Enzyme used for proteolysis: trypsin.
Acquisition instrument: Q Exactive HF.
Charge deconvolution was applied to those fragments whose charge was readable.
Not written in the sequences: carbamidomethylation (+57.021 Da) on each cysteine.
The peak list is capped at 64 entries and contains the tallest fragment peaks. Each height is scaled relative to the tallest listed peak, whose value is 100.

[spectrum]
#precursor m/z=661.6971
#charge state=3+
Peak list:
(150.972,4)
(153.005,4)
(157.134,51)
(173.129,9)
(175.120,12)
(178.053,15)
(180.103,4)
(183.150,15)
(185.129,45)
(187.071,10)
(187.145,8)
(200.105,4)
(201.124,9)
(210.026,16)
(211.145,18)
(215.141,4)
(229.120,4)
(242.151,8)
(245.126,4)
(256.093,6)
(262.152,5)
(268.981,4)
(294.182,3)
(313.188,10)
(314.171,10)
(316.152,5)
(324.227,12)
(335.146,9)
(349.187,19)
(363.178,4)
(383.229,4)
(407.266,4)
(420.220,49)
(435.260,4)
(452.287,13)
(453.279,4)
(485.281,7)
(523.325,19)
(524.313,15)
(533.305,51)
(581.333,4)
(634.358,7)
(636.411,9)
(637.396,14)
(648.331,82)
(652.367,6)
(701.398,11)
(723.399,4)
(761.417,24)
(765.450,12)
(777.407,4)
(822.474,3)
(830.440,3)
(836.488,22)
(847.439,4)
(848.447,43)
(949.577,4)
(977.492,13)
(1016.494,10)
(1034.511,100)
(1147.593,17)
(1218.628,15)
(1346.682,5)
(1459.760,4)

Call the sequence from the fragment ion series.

The neutral mass is 1982.069 Da for the 3+ precursor at m/z 661.6971.

y ladder (C-terminus first), start = water + proton (19.018):
y1 175.120: +156.102 = R
y2 262.152: +87.032 = S
y3 349.187: +87.035 = S
y4 420.220: +71.033 = A
y5 533.305: +113.085 = L/I
y6 648.331: +115.026 = D
y7 761.417: +113.086 = L/I
y8 848.447: +87.030 = S
y9 977.492: +129.045 = E
y10 1034.511: +57.019 = G
y11 1147.593: +113.082 = L/I
y12 1218.628: +71.035 = A
y13 1346.682: +128.054 = Q
Delta (MH+ - last y): 636.39 = a gap, not read here

b ions in order from the N-terminus, measured from a proton (1.007):
b2 185.129: +184.122 = tentatively A + L/I, order unknown
b3 314.171: +129.042 = E
b5 524.313: +210.142 = tentatively L/I + P, order unknown
b6 637.396: +113.083 = L/I
b7 765.450: +128.054 = Q
b8 836.488: +71.038 = A
b9 949.577: +113.089 = L/I

From these steps alone: [gap 184.122]E[gap 210.142]LQALGESLDLASSR. Mass does not tell L from I, so L stands for either.

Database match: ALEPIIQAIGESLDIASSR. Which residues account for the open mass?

AL accounts for the 184.122 gap (calc. 184.121).
PI accounts for the 210.142 gap (calc. 210.137).
Calculated mass 1982.068 Da; observed 1982.069 Da.

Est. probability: 0.99
Interpreted peaks: 175.12: y1; 262.15: y2; 349.19: y3; 420.22: y4; 533.31: y5; 648.33: y6; 761.42: y7; 848.45: y8; 977.49: y9; 1034.51: y10; 1147.59: y11; 1218.63: y12; 1346.68: y13; 185.13: b2; 314.17: b3; 524.31: b5; 637.40: b6; 765.45: b7; 836.49: b8; 949.58: b9; 245.13: y2-17; 830.44: y8-18; 1016.49: y10-18; 157.13: a2; 173.13: internal SL-28; 183.15: internal PI-28; 187.07: internal GE; 200.11: internal QA; 201.12: internal SL; 211.15: internal PI; 229.12: internal LD; 242.15: internal IQ; 313.19: internal IQA; 316.15: internal SLD; 324.23: internal PII; 452.29: internal PIIQ; 523.33: internal PIIQA; 636.41: internal PIIQAI